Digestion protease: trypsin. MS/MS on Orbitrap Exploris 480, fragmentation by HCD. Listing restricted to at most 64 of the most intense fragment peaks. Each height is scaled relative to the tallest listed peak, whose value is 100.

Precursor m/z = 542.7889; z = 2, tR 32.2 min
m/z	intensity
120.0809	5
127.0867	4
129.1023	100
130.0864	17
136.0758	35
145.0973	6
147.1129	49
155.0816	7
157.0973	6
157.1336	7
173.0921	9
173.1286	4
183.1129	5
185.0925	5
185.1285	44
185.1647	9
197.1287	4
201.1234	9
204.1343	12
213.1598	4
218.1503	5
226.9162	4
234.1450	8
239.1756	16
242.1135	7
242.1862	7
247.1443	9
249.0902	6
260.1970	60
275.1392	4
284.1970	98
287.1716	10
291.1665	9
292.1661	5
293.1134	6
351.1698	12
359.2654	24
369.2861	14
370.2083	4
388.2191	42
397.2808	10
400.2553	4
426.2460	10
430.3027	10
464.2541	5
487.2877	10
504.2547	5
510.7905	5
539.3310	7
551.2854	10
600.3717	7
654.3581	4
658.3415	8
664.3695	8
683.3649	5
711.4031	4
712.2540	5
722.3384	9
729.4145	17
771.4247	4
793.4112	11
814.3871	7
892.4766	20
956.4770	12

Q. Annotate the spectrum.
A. y1-18 = 129.1023; y1 = 147.1129; b3-17 = 388.2191; imm(Y) = 136.0758; y8-64 = 892.4766; y1-17 = 130.0864; y7-64 = 729.4145; y2 = 204.1343; y3 = 351.1698; y8 = 956.4770; y7 = 793.4112; y5-64 = 487.2877; y5 = 551.2854; y3-64 = 287.1716; precursor-64^2+ = 510.7905; y4 = 464.2541; b2 = 292.1661; y4-64 = 400.2553; b2-17 = 275.1392

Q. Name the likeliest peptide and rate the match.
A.
#1 KYLESLM[+15.9949]GK [confident, 99%]

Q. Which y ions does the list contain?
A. y1, y2, y3, y4, y5, y7 and y8.

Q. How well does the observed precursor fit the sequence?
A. Compared with the calculated m/z (542.7890), the error amounts to -0.2 ppm.

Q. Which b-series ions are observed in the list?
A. b2.

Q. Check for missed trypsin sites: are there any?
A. 1 altogether: after K1.